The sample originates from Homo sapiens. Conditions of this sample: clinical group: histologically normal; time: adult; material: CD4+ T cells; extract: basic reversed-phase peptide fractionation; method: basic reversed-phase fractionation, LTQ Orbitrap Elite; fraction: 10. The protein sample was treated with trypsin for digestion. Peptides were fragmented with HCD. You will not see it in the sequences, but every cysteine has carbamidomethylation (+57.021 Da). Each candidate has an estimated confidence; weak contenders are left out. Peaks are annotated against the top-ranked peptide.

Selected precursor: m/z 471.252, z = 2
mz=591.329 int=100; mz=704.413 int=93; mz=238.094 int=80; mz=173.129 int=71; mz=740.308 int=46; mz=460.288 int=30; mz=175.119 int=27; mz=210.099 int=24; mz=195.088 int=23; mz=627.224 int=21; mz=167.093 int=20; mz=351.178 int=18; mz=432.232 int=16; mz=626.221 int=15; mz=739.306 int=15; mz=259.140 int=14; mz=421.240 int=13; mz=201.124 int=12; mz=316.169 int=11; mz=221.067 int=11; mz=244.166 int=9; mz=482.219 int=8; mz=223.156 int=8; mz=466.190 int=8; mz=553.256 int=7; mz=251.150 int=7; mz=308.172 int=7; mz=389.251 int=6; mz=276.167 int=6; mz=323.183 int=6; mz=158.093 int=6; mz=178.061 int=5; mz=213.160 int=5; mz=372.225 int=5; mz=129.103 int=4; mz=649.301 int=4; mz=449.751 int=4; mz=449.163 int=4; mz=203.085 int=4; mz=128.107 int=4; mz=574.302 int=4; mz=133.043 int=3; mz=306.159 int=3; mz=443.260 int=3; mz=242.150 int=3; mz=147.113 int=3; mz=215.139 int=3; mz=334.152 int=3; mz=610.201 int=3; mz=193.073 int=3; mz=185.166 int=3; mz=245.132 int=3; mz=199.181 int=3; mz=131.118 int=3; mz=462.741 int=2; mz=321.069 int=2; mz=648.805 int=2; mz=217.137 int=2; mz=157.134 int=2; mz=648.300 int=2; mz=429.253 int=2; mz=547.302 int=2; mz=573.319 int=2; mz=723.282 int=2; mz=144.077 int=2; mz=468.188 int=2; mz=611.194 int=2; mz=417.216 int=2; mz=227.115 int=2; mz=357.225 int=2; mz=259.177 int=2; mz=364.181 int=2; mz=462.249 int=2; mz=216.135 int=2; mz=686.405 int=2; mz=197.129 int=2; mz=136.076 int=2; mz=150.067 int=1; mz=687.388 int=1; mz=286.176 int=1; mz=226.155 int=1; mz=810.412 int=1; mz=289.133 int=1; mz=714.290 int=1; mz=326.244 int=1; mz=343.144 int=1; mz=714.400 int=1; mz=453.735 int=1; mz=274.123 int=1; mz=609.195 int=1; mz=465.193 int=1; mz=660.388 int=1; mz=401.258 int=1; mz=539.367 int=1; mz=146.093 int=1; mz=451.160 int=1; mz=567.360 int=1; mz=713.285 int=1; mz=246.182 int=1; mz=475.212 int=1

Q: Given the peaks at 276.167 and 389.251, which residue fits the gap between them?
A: Observed 113.084, residue mass 113.084, matched to leucine or isoleucine (L/I).

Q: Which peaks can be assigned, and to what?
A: 175.119 is y1+, 276.167 is y2+, 389.251 is y3+, 460.288 is y4+, 591.329 is y5+, 704.413 is y6+, 421.240 is y7++, 238.094 is b2+, 351.178 is b3+, 482.219 is b4+, 553.256 is b5+, 158.093 is y1-NH3+, 259.140 is y2-NH3+, 372.225 is y3-NH3+, 443.260 is y4-NH3+, 573.319 is y5-H2O+, 574.302 is y5-NH3+, 686.405 is y6-H2O+, 687.388 is y6-NH3+, 210.099 is a2+, 323.183 is a3+, 462.249 is precursor-H2O++, 462.741 is precursor-NH3++, 197.129 is IT-H2O internal, 203.085 is MA internal, 215.139 is IT internal, 217.137 is LM-CO internal, 223.156 is HL-CO internal, 245.132 is LM internal, 251.150 is HL internal, 286.176 is AIT internal, 316.169 is LMA internal, 417.216 is MAIT internal, 429.253 is LMAI internal

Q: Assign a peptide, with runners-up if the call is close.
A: {"(carb)-GHLMAITR": "99%"}

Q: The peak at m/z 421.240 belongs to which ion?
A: The peak at m/z 421.240 is y7++: the last 7 residues (HLMAITR), charge 2+.